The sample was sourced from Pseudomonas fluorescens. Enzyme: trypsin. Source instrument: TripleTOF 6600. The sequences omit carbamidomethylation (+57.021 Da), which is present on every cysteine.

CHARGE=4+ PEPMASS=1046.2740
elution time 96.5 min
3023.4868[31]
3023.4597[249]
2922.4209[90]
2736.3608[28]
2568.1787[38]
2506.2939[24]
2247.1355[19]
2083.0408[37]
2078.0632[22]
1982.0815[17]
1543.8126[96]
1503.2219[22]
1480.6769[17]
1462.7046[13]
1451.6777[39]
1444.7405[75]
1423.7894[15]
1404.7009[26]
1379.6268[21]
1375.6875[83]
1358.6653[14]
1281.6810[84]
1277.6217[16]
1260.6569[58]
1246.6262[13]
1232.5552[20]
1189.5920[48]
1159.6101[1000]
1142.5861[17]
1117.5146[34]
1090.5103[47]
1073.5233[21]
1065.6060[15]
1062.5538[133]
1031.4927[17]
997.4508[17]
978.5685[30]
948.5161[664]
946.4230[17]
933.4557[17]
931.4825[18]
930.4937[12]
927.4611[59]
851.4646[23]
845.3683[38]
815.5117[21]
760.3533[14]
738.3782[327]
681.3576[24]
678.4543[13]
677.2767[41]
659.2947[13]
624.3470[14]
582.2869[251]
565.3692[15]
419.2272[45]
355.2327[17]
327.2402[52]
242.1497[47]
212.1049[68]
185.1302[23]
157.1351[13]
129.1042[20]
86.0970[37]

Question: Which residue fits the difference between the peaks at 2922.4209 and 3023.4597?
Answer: The separation is 101.0388, consistent with threonine (T) at residue mass 101.0477.

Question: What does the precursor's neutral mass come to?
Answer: 4181.067 Da. Working: subtract the proton mass 1.00728 from the m/z, then multiply by 4.

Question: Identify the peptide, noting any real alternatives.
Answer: ALGIPLIHYSTDYVFDGSKPAPYTEADTPNPLGVYGQSK
Posterior probability: 0.99

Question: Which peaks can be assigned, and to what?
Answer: 86.0970: Imm-L/I, 157.1351: a2, 185.1302: b2, 212.1049: internal PN, 242.1497: b3, 327.2402: a4, 355.2327: b4, 419.2272: y4, 565.3692: b6, 582.2869: y5, 624.3470: internal PLIHY, 677.2767: internal PYTEAD, 678.4543: b7, 681.3576: y6, 738.3782: y7, 815.5117: b8, 851.4646: y8, 930.4937: y9-H2O, 931.4825: y9-NH3, 948.5161: y9, 978.5685: b9, 1062.5538: y10, 1065.6060: b10, 1142.5861: y11-NH3, 1159.6101: y11, 1260.6569: y12, 1281.6810: b12, 1358.6653: y13-NH3, 1375.6875: y13, 1444.7405: b13, 1503.2219: b28-H2O++, 1543.8126: b14, 2078.0632: b19, 2506.2939: b23, 2736.3608: b25, 2922.4209: b27, 3023.4597: b28

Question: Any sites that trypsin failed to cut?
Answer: No site was missed.

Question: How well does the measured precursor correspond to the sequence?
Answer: With a calculated m/z of 1046.2731, the error comes to +0.8 ppm.

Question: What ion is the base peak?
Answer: m/z 1159.6101 corresponds to y11, i.e. the last 11 residues (PNPLGVYGQSK), charge 1+.